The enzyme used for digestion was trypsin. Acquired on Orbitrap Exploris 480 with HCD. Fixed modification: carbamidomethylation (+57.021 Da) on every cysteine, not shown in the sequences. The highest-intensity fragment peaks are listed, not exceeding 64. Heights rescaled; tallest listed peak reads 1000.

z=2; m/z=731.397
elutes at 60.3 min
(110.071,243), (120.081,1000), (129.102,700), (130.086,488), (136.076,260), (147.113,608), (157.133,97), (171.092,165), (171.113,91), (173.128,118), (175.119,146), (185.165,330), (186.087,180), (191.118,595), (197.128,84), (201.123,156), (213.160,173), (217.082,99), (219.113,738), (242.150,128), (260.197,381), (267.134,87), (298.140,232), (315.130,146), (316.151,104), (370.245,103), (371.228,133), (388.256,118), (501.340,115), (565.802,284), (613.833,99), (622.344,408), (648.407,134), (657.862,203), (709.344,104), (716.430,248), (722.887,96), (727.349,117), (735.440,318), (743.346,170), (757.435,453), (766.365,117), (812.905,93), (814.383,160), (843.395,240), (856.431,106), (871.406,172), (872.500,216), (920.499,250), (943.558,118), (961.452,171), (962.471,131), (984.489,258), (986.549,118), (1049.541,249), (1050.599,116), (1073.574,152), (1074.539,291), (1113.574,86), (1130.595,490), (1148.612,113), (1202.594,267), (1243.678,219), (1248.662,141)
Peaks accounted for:
y1 +K: 147.113
y2 +L: 260.197
y3 +Q: 388.256
y4 +L: 501.340
y5 +F: 648.407
y6 +S: 735.440
y7 +H: 872.500
y8 +N: 986.549
y9 +S: 1073.574
y10 +G: 1130.595
y10^2: 565.802
y11 +L: 1243.678
y11^2: 622.344
y12^2 +A: 657.862
b2 +FA: 219.113
b7: 727.349
b8 +S: 814.383
b9 +F: 961.452
b10 +L: 1074.539
b11 +Q: 1202.594
y1-H2O: 129.102
y1-NH3: 130.086
y3-H2O: 370.245
y3-NH3: 371.228
y10-NH3: 1113.574
y11-NH3^2: 613.833
b7-H2O: 709.344
a2: 191.118
prec-NH3^2: 722.887
internal LG: 171.113
internal LQ: 242.150
H immonium: 110.071
F immonium: 120.081
Match: FALGSNHSFLQLK (confidence 99%)
Mods: none
Chemical formula: C68H104N18O18
Monoisotopic mass: 1460.7776 Da
Matched intensity: 64%
Bond coverage: 12 of 12
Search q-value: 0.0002
Measured neutral mass: 1460.779 Da